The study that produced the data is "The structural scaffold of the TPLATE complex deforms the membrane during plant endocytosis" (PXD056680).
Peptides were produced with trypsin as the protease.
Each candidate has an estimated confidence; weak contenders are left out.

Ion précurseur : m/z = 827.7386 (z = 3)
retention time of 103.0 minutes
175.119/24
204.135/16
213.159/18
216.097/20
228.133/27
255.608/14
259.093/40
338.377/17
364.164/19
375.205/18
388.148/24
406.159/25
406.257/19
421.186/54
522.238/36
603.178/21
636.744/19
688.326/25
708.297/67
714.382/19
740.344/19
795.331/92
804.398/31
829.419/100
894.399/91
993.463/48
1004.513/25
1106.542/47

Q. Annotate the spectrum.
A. 204.135 -> y2, 213.159 -> int. VL, 216.097 -> int. SQ, 228.133 -> int. LN, 259.093 -> b2, 364.164 -> y3, 375.205 -> int. FLN, 388.148 -> b3-H2O, 406.159 -> b3, 421.186 -> y4, 522.238 -> y5, 708.297 -> y7, 795.331 -> y8, 894.399 -> y9, 993.463 -> y10, 1106.542 -> y11

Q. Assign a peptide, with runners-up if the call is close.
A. {"EEFLNSVSQNQVLVVSGETGC[Carbamidomethyl]GK": "firm"}

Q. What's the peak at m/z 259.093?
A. m/z 259.093 = b2; the first 2 residues (EE), charge 1+.

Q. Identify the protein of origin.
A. DExH-box ATP-dependent RNA helicase DExH1 (At2g35920, F4ILR7), residues 235 to 257 (other genes whose proteins hold it: 2).